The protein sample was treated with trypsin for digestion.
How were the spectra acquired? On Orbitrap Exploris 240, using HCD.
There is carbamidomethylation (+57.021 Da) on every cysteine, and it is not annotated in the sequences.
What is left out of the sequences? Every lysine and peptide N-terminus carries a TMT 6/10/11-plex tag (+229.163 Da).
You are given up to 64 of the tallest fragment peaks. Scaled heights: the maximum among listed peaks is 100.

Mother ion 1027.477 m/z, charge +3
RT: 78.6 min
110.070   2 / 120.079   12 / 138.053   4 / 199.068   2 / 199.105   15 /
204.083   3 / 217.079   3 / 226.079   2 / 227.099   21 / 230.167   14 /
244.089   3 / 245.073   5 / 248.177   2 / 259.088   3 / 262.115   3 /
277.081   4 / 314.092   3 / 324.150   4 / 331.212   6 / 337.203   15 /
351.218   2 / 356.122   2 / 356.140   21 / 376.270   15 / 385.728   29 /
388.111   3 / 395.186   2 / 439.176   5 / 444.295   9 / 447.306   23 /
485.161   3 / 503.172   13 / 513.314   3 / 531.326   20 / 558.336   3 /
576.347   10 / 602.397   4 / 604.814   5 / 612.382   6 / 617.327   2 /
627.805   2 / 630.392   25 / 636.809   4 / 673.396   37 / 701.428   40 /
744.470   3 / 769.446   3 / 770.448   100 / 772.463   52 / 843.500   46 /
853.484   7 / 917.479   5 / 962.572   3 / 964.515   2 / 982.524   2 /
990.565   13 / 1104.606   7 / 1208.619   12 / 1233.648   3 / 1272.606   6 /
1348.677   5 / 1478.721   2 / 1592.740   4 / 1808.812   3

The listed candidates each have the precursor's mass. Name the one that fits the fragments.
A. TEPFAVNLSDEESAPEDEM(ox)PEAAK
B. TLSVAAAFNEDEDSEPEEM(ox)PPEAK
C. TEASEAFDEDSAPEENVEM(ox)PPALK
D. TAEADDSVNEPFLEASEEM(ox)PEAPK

Candidate B, TLSVAAAFNEDEDSEPEEM(ox)PPEAK. b and y ions matched in the spectrum: 3 for A, 22 for B, 2 for C and 7 for D.

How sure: near certain
Fragment matches: F immonium 120.079, internal SE-18 199.068, internal EP-28 199.105, internal SE 217.079, internal NE-18 226.079, internal EP 227.099, tag ion 230.167, internal NE 244.089, internal ED 245.073, internal EE 259.088, internal FN 262.115, internal EM(ox) 277.081, internal PPE 324.150, b1 331.212, y4^2 337.203, internal EPE 356.140, y1 376.270, y5^2 385.728, internal PPEA 395.186, b2 444.295, y2 447.306, internal PEEM(ox) 503.172, b3-18 513.314, b3 531.326, y3-18 558.336, y3 576.347, a4 602.397, y9-64^2 604.814, b4-18 612.382, y9-18^2 627.805, b4 630.392, y9^2 636.809, y4 673.396, b5 701.428, a6 744.470, y5 770.448, b6 772.463, b7 843.500, y6-64 853.484, y6 917.479, a8 962.572, y7-64 982.524, b8 990.565, b9 1104.606, y9-64 1208.619, b10 1233.648, y9 1272.606, b11 1348.677, b13 1592.740, b15 1808.812